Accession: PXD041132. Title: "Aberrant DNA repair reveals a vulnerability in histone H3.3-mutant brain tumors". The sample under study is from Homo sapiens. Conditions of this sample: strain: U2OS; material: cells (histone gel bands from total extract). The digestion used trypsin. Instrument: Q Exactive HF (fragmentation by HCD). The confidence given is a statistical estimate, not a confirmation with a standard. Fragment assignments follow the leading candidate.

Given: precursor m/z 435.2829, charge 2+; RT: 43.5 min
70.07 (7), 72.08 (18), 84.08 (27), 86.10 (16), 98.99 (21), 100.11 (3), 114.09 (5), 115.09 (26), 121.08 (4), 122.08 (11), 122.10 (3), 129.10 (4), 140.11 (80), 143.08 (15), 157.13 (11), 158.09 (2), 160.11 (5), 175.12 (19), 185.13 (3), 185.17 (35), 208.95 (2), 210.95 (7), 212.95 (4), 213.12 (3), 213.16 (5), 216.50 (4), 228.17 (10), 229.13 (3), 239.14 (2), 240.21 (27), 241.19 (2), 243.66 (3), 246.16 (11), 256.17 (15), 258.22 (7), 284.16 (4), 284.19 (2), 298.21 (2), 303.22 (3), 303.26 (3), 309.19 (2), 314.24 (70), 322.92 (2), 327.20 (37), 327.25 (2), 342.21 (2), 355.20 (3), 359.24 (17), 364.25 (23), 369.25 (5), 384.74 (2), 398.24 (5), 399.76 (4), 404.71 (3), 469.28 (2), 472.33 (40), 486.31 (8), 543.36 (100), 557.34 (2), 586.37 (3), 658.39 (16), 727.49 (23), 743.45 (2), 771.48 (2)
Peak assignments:
  86.10 Imm-L/I
  115.09 a2
  143.08 b2
  157.13 int. AL-28
  158.09 y1-17
  175.12 y1
  185.13 int. AL
  229.13 y2-17
  246.16 y2
  256.17 b5^2+
  298.21 int. ALL
  309.19 b3-18
  327.20 b3
  342.21 y3-17
  359.24 y3
  364.25 y6^2+
  369.25 int. K(prop)AL
  398.24 b4
  399.76 y7^2+
  472.33 y4
  543.36 y5
  727.49 y6
Sequence: AAK(prop)ALLAR - 0.90
Mods: propionylation on K3; Elemental formula: C39H72N12O10; Monoisotopic mass: 868.5494 Da; Explained intensity: 47%; Bonds covered: 7 of 7; Protein: Glutamate--cysteine ligase regulatory subunit (GCLM, P48507); Protein positions: 7-14; Species: Homo sapiens